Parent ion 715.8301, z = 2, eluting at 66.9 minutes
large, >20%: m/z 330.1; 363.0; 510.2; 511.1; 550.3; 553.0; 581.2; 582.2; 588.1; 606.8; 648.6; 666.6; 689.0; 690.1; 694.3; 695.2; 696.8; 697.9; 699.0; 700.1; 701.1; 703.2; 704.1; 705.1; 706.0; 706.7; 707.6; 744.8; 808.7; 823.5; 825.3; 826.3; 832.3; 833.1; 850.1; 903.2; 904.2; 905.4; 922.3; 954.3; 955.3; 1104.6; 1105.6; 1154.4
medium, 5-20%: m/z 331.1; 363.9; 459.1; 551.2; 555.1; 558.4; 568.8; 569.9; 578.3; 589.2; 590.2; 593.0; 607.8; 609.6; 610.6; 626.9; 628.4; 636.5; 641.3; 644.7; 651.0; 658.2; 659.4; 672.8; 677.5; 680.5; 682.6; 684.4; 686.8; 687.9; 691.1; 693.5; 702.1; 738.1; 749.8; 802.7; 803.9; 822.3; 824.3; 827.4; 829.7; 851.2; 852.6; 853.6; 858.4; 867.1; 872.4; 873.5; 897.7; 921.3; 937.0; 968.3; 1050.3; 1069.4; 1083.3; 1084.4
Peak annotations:
m/z 363.0: y3
m/z 510.2: y4
m/z 581.2: y5
m/z 694.3: y6
m/z 825.3: y7
m/z 954.3: y8
m/z 1083.3: y9
m/z 1154.4: y10
m/z 921.3: b8
m/z 330.1: b3-H2O
m/z 459.1: b4-H2O
m/z 588.1: b5-H2O
m/z 706.7: precursor-H2O^2+
m/z 363.9: y3 iso1
m/z 511.1: y4 iso1
m/z 582.2: y5 iso1
m/z 695.2: y6 iso1
m/z 826.3: y7 iso1
Candidate: EFAEEMLAFTDK
Confidence: very high
Other possibilities: none
Modified residues: none
Molecular formula: C64H95N13O22S
Monoisotopic mass: 1429.6435 Da
Precursor mass error: +1.5 ppm
Share of listed intensity explained: 27%
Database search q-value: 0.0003
Precursor neutral mass: 1429.646 Da
Order not shown by the fragments: E1-F2, T10-K12

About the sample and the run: Cleaved with trypsin. Fragmentation used: CID. Fragment masses are of low resolution, good to about 0.5 m/z.